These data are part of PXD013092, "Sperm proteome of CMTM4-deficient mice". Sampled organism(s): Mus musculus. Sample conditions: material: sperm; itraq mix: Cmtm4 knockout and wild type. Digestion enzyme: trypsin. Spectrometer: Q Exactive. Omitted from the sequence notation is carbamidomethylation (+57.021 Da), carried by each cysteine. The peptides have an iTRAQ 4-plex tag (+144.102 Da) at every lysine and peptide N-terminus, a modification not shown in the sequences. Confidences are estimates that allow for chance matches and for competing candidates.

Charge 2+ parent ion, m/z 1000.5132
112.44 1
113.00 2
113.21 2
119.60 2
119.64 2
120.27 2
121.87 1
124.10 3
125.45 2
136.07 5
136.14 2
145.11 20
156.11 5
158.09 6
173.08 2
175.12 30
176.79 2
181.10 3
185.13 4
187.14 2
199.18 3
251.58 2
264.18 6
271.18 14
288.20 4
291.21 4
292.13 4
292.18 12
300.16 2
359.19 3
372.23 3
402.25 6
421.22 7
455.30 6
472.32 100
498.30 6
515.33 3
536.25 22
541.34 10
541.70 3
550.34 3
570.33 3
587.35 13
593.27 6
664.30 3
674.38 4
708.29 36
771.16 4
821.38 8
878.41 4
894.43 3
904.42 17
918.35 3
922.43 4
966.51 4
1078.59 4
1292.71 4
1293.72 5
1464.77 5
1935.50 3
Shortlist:
  FEDGDLTLYQSN[Deamidated]AILR (confident)
Modifications: deamidation on N12 | Formula: C86[13C]3H138N21[15N]O30 | Calculated monoisotopic mass: 1999.0020 Da | Cleavages seen: 12 of 15
Assigned peaks: 136.07 = immonium Y, 145.11 = intact tag, 158.09 = y1-NH3, 175.12 = y1, 185.13 = internal AI, 264.18 = a1, 271.18 = y2-NH3, 288.20 = y2, 292.13 = internal YQ, 292.18 = b1, 300.16 = internal N[Deamidated]AI, 421.22 = b2, 455.30 = y4-NH3, 472.32 = y4, 536.25 = b3, 570.33 = y5-NH3, 587.35 = y5, 593.27 = b4, 674.38 = y6, 708.29 = b5, 821.38 = b6, 894.43 = a7, 904.42 = b7-H2O, 922.43 = b7, 1078.59 = y9, 1292.71 = y11, 1293.72 = y11 13C, 1464.77 = y13